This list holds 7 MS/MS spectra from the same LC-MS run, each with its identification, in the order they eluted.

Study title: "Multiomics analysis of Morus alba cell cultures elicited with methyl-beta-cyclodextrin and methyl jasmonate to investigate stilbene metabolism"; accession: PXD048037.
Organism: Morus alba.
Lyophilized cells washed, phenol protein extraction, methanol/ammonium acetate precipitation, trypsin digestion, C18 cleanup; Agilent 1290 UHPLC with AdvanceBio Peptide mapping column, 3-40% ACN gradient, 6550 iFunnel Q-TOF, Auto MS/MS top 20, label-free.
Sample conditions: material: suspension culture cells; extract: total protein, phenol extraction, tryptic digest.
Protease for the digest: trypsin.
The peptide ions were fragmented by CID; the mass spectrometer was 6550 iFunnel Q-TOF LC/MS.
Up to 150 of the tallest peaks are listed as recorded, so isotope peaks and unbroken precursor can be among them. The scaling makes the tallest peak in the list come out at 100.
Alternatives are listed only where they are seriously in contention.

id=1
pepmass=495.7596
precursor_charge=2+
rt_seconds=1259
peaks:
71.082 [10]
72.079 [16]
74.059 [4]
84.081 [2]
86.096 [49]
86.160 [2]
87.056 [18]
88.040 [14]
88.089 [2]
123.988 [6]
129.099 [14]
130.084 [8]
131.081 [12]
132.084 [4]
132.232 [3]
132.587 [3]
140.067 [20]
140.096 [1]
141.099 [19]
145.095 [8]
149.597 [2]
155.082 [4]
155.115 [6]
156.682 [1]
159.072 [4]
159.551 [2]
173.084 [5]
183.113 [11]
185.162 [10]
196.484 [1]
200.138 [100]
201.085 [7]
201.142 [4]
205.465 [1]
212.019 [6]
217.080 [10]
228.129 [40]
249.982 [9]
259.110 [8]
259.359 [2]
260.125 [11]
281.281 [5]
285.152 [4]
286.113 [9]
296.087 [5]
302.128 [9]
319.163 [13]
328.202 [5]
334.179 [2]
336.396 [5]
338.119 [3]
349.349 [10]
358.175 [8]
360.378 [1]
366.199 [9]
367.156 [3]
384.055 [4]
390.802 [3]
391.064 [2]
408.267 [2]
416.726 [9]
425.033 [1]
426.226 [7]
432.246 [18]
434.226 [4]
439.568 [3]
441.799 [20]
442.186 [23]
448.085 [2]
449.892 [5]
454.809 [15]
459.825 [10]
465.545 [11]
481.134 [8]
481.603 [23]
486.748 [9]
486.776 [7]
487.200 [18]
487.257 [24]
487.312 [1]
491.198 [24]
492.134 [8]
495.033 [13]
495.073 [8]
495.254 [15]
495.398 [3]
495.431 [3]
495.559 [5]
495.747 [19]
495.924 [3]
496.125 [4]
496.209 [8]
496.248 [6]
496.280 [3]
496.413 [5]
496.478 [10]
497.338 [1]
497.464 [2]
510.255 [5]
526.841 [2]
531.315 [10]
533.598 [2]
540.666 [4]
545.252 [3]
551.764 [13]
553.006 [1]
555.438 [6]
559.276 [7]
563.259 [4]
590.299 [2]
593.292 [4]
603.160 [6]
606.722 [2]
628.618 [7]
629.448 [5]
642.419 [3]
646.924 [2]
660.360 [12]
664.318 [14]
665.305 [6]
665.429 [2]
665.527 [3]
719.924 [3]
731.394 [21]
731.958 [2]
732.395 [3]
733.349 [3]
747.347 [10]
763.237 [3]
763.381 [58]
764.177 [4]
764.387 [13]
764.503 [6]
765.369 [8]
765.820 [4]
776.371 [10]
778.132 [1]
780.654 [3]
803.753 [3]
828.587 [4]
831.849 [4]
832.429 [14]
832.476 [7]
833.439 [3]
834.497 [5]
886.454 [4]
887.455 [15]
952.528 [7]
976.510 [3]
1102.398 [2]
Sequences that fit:
1) SATAEVIDGK (confident)
Modifications: none; Theoretical neutral mass: 989.5029 Da; Intensity explained: 16%
Peak assignments:
Imm-L/I 86.10
y7 731.39
y4 432.25
Imm-D 88.04
y3 319.16
a2 131.08
y6 660.36
b3 260.13
y5 531.32
y7^2 366.20
y8^2 416.73
y1-NH3 130.08
b6 559.28
Imm-T 74.06
y9-NH3 886.45
y7 isotope 732.40
Imm-K-NH3 84.08

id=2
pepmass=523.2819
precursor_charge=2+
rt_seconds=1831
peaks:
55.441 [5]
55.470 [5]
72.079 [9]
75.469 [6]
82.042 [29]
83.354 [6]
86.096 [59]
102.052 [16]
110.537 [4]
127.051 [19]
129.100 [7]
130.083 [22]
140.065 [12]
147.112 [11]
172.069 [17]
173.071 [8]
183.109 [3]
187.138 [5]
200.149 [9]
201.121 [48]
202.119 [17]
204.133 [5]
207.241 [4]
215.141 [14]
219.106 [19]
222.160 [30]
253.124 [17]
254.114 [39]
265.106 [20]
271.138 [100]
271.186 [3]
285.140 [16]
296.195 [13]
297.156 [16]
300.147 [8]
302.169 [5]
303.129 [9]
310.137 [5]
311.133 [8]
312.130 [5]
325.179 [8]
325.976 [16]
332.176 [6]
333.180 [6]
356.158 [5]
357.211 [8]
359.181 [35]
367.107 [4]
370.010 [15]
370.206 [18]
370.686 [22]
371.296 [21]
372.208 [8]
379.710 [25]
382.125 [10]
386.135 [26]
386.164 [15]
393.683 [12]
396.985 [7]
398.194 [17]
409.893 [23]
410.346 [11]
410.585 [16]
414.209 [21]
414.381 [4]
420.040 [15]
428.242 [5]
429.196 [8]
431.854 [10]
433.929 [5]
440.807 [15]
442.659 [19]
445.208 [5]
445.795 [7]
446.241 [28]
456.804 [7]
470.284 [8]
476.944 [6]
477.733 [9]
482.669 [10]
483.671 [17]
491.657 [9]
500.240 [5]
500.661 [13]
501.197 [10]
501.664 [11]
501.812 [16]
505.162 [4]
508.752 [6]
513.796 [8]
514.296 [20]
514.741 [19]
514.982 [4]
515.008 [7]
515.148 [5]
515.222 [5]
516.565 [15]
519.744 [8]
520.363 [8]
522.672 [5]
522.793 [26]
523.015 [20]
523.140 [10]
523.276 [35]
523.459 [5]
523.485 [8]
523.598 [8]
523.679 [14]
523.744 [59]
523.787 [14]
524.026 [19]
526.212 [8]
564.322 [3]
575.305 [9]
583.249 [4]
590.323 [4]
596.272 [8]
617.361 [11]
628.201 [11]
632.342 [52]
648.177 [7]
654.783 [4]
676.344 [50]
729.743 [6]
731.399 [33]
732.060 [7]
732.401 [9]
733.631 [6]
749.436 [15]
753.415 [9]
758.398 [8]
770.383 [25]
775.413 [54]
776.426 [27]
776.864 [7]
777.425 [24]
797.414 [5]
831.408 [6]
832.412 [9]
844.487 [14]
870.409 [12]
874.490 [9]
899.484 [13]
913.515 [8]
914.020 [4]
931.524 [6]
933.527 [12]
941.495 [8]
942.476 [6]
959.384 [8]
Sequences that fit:
1) NGVVTLEEGK (confident)
Modifications: none; Theoretical neutral mass: 1044.5451 Da; Intensity explained: 24%
Peak assignments:
b3 271.14
Imm-L/I 86.10
y7 775.41
y6 676.34
b3-NH3 254.11
prec^2 523.28
y1-NH3 130.08
b4 370.21
b3-H2O 253.12
b2 172.07
y1 147.11
Imm-V 72.08
y5 575.31
y8 874.49
int(GVVT) 357.21
int(LEEG) 429.20
y7-NH3 758.40
y9-H2O 913.52
y1-H2O 129.10
y9 931.52
y2 204.13

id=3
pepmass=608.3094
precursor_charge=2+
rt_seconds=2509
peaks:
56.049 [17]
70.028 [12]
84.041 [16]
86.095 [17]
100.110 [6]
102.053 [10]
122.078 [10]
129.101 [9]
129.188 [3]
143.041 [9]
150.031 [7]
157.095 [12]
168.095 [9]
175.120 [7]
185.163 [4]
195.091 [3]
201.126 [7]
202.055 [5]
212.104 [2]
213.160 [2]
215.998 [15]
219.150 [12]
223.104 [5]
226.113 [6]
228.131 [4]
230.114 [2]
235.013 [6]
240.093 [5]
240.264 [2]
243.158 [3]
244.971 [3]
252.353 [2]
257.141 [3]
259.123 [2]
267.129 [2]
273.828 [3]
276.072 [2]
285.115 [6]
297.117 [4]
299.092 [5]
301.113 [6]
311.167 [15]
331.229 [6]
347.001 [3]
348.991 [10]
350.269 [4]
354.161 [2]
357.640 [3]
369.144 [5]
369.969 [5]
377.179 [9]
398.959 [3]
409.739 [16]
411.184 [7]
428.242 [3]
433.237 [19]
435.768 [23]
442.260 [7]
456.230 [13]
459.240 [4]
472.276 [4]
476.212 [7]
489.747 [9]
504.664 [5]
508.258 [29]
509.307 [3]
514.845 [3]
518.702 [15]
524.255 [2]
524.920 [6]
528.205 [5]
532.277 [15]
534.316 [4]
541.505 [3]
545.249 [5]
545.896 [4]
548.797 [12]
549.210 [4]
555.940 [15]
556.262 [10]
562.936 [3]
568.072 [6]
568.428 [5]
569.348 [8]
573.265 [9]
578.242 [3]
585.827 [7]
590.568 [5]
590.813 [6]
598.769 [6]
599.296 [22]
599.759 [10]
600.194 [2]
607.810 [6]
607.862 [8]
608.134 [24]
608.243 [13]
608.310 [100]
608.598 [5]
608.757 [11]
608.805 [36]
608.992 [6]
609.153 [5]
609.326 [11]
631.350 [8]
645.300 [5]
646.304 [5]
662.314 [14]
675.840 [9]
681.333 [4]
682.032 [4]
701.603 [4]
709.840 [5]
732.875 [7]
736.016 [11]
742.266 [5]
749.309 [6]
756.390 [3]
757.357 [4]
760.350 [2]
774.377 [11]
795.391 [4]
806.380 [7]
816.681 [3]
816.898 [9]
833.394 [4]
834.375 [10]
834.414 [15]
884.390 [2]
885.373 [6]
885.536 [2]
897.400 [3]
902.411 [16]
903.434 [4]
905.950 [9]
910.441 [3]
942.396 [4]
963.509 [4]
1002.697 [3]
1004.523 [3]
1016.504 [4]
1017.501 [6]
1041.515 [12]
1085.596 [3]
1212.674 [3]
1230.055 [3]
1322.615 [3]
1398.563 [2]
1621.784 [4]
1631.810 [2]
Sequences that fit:
1) SLLQEGEFHR (fairly confident)
Modifications: none; Theoretical neutral mass: 1214.6044 Da; Intensity explained: 20%
Peak assignments:
prec^2 608.31
y8^2 508.26
prec-H2O^2 599.30
Imm-L/I 86.10
y7 902.41
b9 1041.52
b2 201.13
y1 175.12
b4 442.26
y7-NH3 885.37
y5 645.30
y3 459.24
y7-H2O 884.39

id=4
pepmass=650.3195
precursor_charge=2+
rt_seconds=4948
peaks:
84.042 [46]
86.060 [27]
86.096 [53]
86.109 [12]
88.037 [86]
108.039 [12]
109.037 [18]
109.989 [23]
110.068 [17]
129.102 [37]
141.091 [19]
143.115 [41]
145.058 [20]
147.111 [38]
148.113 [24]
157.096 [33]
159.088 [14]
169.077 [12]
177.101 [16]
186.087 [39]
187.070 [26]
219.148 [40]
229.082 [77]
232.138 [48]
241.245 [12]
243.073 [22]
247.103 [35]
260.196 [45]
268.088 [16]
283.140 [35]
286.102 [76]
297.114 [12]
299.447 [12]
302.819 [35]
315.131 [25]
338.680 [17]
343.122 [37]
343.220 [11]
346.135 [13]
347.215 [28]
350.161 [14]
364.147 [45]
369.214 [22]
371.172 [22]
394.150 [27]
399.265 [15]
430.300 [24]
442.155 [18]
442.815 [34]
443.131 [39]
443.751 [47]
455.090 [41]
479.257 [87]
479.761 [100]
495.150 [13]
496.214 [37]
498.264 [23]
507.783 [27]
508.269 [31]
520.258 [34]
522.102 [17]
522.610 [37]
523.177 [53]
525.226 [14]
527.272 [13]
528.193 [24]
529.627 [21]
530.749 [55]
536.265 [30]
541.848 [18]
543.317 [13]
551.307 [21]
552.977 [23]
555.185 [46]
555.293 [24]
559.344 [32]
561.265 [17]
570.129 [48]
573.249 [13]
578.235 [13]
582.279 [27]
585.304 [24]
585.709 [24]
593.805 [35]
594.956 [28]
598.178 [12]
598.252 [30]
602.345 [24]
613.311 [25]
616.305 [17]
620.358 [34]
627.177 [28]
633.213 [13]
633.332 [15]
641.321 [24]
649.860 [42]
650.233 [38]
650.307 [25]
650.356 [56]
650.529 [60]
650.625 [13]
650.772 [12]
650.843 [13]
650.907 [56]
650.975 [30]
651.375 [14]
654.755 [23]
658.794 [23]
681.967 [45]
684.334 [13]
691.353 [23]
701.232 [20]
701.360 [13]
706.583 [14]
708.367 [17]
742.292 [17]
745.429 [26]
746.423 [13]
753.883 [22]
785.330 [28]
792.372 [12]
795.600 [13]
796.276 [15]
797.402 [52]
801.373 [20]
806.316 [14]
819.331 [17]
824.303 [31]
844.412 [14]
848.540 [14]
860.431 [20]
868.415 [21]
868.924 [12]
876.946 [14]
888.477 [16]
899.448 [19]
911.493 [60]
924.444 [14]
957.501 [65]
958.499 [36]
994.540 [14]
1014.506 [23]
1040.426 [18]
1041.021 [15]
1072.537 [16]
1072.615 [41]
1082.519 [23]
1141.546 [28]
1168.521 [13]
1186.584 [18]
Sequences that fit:
1) (ac)-ADGGPDWEGLLK (confident)
Modifications: acetylation on the N-terminus; Theoretical neutral mass: 1298.6143 Da; Intensity explained: 22%
Peak assignments:
y8^2 isotope 479.76
y8^2 479.26
b2 229.08
b3 286.10
y8 957.50
Imm-L/I 86.10
y2 260.20
y1 147.11
y1-H2O 129.10
b4 343.12
y8 isotope 958.50
y5 559.34
a1 86.06
y6 745.43
a4 315.13
prec^2 650.31
y4 430.30
y9 1014.51
b10 1040.43
y11 1186.58
b3-H2O 268.09
y10-H2O^2 527.27

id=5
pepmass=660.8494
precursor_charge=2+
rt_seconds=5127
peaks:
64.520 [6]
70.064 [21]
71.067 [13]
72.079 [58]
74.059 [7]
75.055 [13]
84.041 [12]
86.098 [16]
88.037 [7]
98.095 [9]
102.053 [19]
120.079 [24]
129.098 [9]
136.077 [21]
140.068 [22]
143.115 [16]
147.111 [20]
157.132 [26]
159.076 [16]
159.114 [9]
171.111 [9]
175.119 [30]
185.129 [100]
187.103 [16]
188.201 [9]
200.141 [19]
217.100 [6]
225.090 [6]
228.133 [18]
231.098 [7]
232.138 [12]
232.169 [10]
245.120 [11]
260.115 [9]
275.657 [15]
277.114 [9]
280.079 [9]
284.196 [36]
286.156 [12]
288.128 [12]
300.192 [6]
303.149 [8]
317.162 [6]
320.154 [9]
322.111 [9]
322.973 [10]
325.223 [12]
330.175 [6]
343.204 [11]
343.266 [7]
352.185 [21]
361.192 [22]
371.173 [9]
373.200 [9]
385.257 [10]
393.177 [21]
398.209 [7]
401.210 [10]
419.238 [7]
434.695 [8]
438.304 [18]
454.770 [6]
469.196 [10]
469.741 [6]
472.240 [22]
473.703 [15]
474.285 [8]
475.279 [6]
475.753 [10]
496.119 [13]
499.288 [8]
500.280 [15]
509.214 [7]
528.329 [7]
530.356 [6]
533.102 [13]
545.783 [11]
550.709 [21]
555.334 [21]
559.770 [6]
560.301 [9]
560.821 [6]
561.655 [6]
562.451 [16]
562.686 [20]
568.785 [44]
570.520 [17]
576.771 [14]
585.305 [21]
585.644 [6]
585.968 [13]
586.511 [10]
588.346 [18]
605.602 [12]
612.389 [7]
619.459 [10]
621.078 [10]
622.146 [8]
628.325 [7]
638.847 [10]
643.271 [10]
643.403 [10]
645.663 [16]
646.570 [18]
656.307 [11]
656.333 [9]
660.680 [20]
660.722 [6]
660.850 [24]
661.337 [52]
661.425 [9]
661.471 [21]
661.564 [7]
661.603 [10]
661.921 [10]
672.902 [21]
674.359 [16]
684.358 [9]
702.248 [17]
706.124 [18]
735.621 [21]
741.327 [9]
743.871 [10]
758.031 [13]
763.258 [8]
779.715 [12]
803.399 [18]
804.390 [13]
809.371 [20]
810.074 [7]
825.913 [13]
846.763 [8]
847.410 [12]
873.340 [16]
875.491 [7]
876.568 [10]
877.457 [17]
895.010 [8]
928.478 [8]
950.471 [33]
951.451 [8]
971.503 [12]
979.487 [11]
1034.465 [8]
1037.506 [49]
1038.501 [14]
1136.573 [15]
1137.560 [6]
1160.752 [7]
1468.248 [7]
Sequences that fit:
1) LAVSFEEALWR (confident)
Modifications: none; Theoretical neutral mass: 1319.6874 Da; Intensity explained: 26%
Peak assignments:
b2 185.13
Imm-V 72.08
y8 1037.51
y9^2 568.79
b3 284.20
y7 950.47
y1 175.12
a2 157.13
prec^2 660.85
Imm-F 120.08
y2 361.19
y6 803.40
y5 674.36
Imm-L/I 86.10
b5-H2O 500.28
y9 1136.57
y8 isotope 1038.50
b8 847.41
y3 474.29

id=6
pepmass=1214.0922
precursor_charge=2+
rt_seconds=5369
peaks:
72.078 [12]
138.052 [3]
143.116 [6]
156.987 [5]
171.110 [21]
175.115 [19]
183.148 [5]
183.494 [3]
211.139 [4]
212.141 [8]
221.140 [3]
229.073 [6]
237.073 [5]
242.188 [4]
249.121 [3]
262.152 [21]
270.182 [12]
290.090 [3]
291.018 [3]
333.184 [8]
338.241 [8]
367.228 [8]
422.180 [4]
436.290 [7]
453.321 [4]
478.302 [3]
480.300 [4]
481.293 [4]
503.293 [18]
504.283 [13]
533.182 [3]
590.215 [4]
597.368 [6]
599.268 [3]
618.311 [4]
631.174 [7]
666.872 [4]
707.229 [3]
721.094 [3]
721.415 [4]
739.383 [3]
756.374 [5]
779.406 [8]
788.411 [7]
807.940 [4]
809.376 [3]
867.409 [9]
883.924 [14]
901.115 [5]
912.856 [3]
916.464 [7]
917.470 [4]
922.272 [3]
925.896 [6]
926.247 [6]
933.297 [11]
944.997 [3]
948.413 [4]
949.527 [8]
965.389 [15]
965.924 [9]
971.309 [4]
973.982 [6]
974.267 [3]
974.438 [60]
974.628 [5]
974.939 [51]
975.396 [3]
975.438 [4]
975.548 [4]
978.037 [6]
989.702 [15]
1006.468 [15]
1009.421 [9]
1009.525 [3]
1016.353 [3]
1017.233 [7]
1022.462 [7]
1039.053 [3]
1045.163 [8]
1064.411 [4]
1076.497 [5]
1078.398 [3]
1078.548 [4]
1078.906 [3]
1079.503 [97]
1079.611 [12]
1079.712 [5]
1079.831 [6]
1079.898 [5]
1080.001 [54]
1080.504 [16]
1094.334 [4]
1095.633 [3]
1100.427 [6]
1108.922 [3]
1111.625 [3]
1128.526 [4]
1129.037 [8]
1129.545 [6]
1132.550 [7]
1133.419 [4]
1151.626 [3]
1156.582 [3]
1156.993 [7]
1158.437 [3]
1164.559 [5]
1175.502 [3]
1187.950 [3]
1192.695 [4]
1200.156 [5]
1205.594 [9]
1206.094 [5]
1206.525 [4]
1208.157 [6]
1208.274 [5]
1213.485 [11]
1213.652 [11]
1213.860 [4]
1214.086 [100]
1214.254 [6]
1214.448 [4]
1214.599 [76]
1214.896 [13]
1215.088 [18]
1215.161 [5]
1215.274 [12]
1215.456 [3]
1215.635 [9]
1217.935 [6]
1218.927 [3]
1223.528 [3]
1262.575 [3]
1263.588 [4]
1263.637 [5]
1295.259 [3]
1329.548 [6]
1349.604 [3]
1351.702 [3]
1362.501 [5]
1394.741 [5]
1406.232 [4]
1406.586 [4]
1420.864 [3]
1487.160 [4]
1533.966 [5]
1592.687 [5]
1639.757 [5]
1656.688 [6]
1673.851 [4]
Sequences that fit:
1) GLVPLPGSNNESWC(cam)QGLDGLASR (confident)
Modifications: carbamidomethylation on C14; Theoretical neutral mass: 2426.1649 Da; Intensity explained: 35%
Peak assignments:
y20^2 1079.50
y18^2 974.44
y18^2 isotope 974.94
b2 171.11
y2 262.15
y1 175.12
y5 503.29
Imm-V 72.08
b3 270.18
prec-NH3^2 1205.59
y18-NH3^2 965.92
b10 949.53
y3 333.18
y21^2 1129.04
b4 367.23
y9 916.46
y19-NH3^2 1022.46
y8 788.41
a2 143.12
y17^2 925.90
y21^2 isotope 1129.55
prec-NH3^2 isotope 1206.09
y14 1592.69
y10 1076.50
b15 1639.76
a3 242.19
b11 1078.55
y9 isotope 917.47
b8 721.42
y11 isotope 1263.59
y18^2 2nd isotope 975.44
y6 618.31
y12 1349.60
y11 1262.58

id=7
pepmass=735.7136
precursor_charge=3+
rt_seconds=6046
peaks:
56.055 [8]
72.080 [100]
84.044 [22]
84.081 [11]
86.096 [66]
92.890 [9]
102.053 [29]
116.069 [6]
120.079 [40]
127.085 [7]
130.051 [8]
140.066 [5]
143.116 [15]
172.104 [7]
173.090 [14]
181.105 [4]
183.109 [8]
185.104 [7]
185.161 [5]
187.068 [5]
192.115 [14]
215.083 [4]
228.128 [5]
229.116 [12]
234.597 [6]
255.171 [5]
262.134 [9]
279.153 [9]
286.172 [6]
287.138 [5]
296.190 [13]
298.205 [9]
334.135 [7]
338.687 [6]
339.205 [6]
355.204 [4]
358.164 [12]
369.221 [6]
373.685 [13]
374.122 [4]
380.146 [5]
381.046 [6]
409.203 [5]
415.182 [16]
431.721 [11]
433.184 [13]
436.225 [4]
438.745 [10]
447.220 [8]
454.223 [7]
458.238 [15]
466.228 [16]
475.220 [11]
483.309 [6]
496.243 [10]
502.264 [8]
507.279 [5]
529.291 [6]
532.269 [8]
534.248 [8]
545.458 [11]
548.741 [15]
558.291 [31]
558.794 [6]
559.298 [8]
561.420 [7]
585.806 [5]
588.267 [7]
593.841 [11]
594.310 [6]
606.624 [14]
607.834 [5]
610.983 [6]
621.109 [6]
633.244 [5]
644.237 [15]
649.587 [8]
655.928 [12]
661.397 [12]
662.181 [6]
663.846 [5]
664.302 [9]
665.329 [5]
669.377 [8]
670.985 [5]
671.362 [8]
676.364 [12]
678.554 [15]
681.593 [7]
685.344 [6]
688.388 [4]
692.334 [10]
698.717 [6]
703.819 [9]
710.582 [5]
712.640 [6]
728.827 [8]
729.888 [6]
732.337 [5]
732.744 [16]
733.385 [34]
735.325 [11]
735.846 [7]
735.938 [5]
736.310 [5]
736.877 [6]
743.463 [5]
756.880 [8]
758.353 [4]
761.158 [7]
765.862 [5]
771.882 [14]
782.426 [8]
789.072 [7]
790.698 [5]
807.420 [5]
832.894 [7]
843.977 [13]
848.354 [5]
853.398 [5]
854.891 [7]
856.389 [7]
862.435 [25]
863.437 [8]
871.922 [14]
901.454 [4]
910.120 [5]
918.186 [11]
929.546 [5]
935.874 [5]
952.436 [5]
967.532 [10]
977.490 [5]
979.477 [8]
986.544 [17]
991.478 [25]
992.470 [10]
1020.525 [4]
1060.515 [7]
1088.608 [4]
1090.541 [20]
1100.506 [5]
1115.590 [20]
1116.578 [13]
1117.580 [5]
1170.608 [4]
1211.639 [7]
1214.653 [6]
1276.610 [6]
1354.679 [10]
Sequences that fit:
1) LLAHFSLFGEVEEGPLGFDK (fairly confident)
Modifications: none; Theoretical neutral mass: 2204.1154 Da; Intensity explained: 37%
Peak assignments:
Imm-V 72.08
Imm-L/I 86.10
Imm-F 120.08
y7 733.39
b10^2 558.29
y9 991.48
y8 862.44
Imm-E-H2O 84.04
y10 1090.54
b10 1115.59
b9 986.54
int(GEVE) 415.18
y4 466.23
y6 676.36
int(EVE) 358.16
y8^2 431.72
Imm-K-NH3 84.08
y9^2 496.24
y13-NH3^2 703.82
b10^2 2nd isotope 559.30
b6 669.38
y8 isotope 863.44
b11 1214.65
b10^2 isotope 558.79
y6^2 338.69
y12 1276.61
b11^2 607.83
y3 409.20